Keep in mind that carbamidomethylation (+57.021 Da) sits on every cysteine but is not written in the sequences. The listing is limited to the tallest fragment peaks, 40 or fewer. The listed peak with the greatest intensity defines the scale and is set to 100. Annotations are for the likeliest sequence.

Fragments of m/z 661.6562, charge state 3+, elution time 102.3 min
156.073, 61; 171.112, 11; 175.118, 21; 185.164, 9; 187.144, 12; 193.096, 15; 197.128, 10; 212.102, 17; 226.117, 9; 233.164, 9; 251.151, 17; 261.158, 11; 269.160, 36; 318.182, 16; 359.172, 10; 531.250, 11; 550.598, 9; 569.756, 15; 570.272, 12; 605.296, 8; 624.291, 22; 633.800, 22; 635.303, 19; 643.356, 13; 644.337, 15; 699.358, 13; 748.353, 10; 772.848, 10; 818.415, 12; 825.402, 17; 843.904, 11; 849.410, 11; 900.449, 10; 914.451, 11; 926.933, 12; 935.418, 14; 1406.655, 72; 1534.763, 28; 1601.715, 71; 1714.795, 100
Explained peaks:
269.160  y2
531.250  y4
1406.655  y12
1534.763  y13
825.402  y14²⁺
550.598  y14³⁺
171.112  b2
633.800  b11²⁺
1714.795  b15
914.451  b16²⁺
251.151  y2-H2O
699.358  y6-H2O
926.933  y16-NH3²⁺
Proposed sequence: LGYDKPELALQSVFDIH with a calcium ion in place of two protons (+37.947 Da); the site is not settled - 0.90
From protein: Cytochrome c oxidase subunit 5A, mitochondrial (g.8202, A0A1B6EWA9)
Observed mass: 1981.947 Da

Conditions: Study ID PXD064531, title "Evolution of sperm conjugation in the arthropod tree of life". Experimental condition: organism: Cuerna striata; material: spermatostyles (pooled from several males); extract: SDS-PAGE gel slice, in-gel tryptic digest; fraction: gel slice 3. Cleavage enzyme: trypsin. Mass spectrometer: Orbitrap Fusion Lumos.